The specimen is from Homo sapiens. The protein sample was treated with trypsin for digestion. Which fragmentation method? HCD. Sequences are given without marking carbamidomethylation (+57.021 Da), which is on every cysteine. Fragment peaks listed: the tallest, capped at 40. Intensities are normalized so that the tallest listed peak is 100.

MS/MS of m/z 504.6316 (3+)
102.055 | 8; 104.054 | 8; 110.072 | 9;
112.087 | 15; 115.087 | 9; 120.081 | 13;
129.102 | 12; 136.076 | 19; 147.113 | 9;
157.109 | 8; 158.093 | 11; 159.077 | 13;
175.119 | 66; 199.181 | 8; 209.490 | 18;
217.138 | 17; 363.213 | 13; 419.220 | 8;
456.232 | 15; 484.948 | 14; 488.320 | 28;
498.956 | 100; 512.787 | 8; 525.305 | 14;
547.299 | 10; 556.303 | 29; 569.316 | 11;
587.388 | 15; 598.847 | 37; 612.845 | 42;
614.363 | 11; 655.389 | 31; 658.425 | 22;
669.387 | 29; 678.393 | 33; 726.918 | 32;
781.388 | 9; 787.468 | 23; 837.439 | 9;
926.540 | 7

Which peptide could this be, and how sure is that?
RQNGIREAVSLLR
Probability correct: 99%
Lower-ranked matches: n/a

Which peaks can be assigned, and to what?
- 102.055: imm. E
- 112.087: imm. R-NH3
- 157.109: y1-H2O
- 158.093: y1-NH3
- 175.119: y1
- 363.213: b6++
- 419.220: b7-NH3++
- 456.232: b4
- 488.320: y4
- 498.956: precursor-NH3+++
- 512.787: b9++
- 547.299: b10-H2O++
- 556.303: b10++
- 569.316: b5
- 587.388: y5
- 612.845: b11++
- 614.363: y11++
- 658.425: y6
- 669.387: b12++
- 678.393: y12++
- 787.468: y7
- 837.439: b7-NH3
- 926.540: y8-NH3